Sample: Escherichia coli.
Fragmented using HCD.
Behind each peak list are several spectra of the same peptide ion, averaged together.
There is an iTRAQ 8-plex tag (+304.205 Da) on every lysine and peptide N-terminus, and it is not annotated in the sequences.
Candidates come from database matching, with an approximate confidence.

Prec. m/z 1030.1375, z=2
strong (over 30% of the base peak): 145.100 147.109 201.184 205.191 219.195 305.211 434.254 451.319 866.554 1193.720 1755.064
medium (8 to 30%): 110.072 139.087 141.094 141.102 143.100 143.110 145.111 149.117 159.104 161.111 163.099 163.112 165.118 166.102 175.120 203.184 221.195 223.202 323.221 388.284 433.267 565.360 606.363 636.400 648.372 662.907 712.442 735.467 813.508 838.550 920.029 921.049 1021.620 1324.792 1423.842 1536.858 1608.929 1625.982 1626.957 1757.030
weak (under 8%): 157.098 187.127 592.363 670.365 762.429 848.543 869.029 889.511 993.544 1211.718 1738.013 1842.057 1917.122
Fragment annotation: [(451.319, "y1+ +K"), (565.360, "y2+ +N"), (636.400, "y3+ +A"), (735.467, "y4+ +V"), (848.543, "y5+ +L"), (1193.720, "y8+ +PTF"), (1625.982, "y9+ +K"), (813.508, "y9++"), (434.254, "b1+ +E"), (866.554, "b2+ +K"), (1211.718, "b5+ +PTF"), (606.363, "b5++"), (1324.792, "b6+ +L"), (662.907, "b6++"), (1423.842, "b7+ +V"), (712.442, "b7++"), (1608.929, "b9+ +AN"), (838.550, "a2+"), (1021.620, "precursor-NH3++"), (305.211, "tag ion")]
Putative IDs: {"EKPTFLVANK": "99%"}
Chemical formula: C74[13C]21H159N22[15N]3O24; Calculated monoisotopic mass: 2058.2605 Da; Bonds covered: 7 of 9; Order not fixed by the main ion series: P3-F5